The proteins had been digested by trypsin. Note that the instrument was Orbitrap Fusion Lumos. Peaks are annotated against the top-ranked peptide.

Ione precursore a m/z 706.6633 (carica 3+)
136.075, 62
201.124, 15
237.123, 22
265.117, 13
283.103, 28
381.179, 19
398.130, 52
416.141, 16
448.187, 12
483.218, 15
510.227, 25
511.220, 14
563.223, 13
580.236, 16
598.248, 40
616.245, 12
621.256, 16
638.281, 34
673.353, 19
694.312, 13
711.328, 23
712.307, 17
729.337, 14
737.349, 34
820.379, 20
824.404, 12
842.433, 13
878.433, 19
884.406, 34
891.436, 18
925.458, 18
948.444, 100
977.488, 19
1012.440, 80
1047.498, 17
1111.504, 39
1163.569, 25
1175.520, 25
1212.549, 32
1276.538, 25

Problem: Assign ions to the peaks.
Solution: 381.18 y3 +SM[Oxidation]K; 510.23 y4 +E; 638.28 y5 +Q; 737.35 y6 +V; 1012.44 y9 +GAM[Oxidation]; 1175.52 y10 +Y; 1276.54 y11 +T; 416.14 b4; 729.34 b7 +ISI; 842.43 b8 +I; 1163.57 b11 +TYG; 621.26 y5-17; 673.35 y6-64; 948.44 y9-64; 1111.50 y10-64; 1212.55 y11-64; 283.10 b3-18; 398.13 b4-18; 511.22 b5-18; 598.25 b6-18; 711.33 b7-18; 712.31 b7-17; 824.40 b8-18; 925.46 b9-18; 201.12 int IS; 237.12 int TY-28; 265.12 int TY; 136.08 imm(Y)

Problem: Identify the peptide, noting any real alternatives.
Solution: EGNDISIITYGAM[Oxidation]VQESM[Oxidation]K
Confidence in the match: confident

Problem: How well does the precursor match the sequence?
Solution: m/z calculated: 706.6625. Resulting error: +1.1 ppm.

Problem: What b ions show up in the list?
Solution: b4, b7, b8 and b11.

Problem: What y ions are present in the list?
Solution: y3, y4, y5, y6, y9, y10 and y11.